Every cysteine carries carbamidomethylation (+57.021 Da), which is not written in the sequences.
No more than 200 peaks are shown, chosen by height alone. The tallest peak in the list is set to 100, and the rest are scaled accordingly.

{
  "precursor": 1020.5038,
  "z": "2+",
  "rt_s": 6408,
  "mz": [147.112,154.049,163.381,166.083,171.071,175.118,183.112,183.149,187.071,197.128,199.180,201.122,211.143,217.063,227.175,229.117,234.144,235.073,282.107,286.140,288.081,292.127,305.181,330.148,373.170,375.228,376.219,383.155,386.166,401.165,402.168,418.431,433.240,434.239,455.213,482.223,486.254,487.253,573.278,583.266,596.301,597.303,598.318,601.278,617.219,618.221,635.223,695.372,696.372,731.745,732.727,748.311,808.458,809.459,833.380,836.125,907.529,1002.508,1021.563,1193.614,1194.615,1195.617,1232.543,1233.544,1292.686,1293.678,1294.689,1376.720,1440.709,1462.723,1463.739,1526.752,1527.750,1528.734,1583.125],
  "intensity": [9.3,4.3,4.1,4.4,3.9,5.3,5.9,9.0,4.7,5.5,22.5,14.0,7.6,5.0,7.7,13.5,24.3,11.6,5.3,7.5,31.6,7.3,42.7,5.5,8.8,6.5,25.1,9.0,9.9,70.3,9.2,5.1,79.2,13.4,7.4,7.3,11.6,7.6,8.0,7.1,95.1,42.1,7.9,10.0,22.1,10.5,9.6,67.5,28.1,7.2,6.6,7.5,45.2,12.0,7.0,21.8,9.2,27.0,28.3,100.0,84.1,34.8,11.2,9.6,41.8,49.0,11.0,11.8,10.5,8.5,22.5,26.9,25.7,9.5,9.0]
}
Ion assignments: 147.112 -> y1; 201.122 -> a2; 217.063 -> internal-SM[Oxidation]-H2O; 229.117 -> b2; 234.144 -> y2; 235.073 -> internal-SM[Oxidation]; 286.140 -> b3; 288.081 -> internal-DGD; 292.127 -> internal-YGA; 305.181 -> y3; 373.170 -> a4; 376.219 -> y4; 383.155 -> b4-H2O; 386.166 -> internal-VGDN; 401.165 -> b4; 402.168 -> b4 isotope; 433.240 -> y5; 583.266 -> b6-H2O; 596.301 -> y6; 597.303 -> y6 isotope; 601.278 -> b6; 695.372 -> y7; 696.372 -> y7 isotope; 748.311 -> b7; 808.458 -> y8; 809.459 -> y8 isotope; 907.529 -> y9; 1193.614 -> y12; 1194.615 -> y12 isotope; 1195.617 -> y12 2nd isotope; 1232.543 -> b12; 1233.544 -> b12 isotope; 1292.686 -> y13; 1293.678 -> y13 isotope; 1294.689 -> y13 2nd isotope; 1526.752 -> y15; 1527.750 -> y15 isotope
Possible sequences:
1. LDGDLSM[Oxidation]VGDNVIVYGAASK (firm, 99%)
Mods: oxidation on M7
Chemical formula: C87H142N22O32S
Matched intensity: 74%
Bond coverage: 16 of 19
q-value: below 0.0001
Organism: Mytilus edulis
Neutral mass: 2038.993 Da

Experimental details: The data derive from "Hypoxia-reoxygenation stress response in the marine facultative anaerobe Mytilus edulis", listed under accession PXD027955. Sample organism: Mytilus edulis. Sample conditions: material: digestive gland mitochondria; extract: phosphoprotein enrichment; treatment: normoxic control. Enzymatic digestion was performed using trypsin. The spectra were recorded on Q Exactive.